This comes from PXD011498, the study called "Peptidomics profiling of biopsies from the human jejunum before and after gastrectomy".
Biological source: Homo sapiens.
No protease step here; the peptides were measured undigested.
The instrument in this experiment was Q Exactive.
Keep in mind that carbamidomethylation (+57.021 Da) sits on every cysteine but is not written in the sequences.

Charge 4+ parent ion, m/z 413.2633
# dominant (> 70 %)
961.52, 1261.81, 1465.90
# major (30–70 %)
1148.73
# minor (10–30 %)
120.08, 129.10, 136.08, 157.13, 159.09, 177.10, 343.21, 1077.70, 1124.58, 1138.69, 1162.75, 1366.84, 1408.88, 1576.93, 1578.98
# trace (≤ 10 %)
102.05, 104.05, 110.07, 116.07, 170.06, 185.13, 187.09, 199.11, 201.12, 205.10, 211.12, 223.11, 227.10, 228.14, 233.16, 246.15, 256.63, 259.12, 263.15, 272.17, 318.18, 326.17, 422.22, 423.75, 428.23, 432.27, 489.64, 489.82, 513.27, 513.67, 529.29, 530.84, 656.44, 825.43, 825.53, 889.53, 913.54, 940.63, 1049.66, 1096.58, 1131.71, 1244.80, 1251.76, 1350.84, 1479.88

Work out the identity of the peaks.
656.44: y6+
940.63: y8+
1077.70: y9+
1148.73: y10+
1261.81: y11+
1408.88: y12+
1465.90: y13+
1578.98: y14+
185.13: b2+
530.84: y9-NH3++
1131.71: y10-NH3+
1244.80: y11-NH3+
157.13: a2+
177.10: int(GF-CO)
205.10: int(GF)
318.18: int(LGF)
110.07: imm. H
120.08: imm. F

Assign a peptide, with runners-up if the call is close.
ALGFLAHKRGLLVRV 0.99

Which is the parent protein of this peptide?
Amine oxidase [flavin-containing] B (MAOB, P27338), residues 506 to 520.

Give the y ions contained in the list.
y6, y8, y9, y10, y11, y12, y13 and y14.